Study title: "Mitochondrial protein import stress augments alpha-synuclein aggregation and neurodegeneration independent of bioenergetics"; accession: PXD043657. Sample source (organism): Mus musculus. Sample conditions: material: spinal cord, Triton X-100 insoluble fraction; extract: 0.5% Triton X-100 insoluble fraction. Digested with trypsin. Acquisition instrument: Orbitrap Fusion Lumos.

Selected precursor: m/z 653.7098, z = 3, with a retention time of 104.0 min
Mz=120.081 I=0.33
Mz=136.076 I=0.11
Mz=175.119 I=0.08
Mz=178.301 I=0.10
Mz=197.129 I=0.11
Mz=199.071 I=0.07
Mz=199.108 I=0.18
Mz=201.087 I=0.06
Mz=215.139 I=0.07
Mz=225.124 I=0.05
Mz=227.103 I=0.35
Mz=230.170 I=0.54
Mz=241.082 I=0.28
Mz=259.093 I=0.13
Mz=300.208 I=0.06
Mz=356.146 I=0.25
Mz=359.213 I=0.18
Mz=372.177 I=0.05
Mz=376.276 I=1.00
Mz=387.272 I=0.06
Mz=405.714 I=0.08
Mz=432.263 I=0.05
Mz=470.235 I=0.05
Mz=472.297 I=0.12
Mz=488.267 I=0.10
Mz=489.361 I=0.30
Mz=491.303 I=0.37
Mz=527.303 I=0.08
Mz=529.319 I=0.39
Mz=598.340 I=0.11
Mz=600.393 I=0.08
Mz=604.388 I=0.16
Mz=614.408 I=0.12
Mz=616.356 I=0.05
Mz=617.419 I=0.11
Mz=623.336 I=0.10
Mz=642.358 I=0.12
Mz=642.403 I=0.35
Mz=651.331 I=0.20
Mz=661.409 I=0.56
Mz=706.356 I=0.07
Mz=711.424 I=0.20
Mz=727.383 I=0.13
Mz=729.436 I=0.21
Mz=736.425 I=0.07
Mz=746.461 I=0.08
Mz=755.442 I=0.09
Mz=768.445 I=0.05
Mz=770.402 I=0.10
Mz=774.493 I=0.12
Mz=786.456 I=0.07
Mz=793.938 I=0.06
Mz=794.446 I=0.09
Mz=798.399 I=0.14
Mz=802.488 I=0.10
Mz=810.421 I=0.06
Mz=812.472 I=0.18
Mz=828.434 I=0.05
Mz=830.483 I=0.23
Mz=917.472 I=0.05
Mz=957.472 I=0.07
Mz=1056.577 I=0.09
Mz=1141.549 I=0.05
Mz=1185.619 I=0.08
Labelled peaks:
| m/z | ion |
|---|---|
| 199.11 | TP internal |
| 227.10 | PE internal |
| 230.17 | tag ion |
| 241.08 | EE-H2O internal |
| 259.09 | EE internal |
| 356.15 | PEE internal |
| 359.21 | b1+ |
| 372.18 | EEL internal |
| 376.28 | y1+ |
| 472.30 | b2+ |
| 491.30 | y2+ |
| 529.32 | b3+ |
| 604.39 | y3+ |
| 614.41 | a4+ |
| 642.40 | b4+ |
| 661.41 | y4+ |
| 711.42 | b5-H2O+ |
| 729.44 | b5+ |
| 774.49 | y5+ |
| 802.49 | a6+ |
| 812.47 | b6-H2O+ |
| 830.48 | b6+ |
| 1056.58 | b8+ |
| 1185.62 | b9+ |
Leading candidate: (tmt)-ELGISTPEELGLDK(tmt) (0.99)
PTMs: a TMT 6/10/11-plex tag on the N-terminus and a TMT 6/10/11-plex tag on K14 | Formula: C81[13C]8H149N17[15N]2O29 | Calculated mass: 1958.0978 Da | Precursor mass error: +5.0 ppm | Intensity explained: 62% | Bonds covered: 12 of 13 | Source protein: Cytochrome c oxidase subunit 5A, mitochondrial (Cox5a, P12787) | Taxon: Mus musculus | Neutral mass: 1958.108 Da | Peptide ends: one end was not made by the enzyme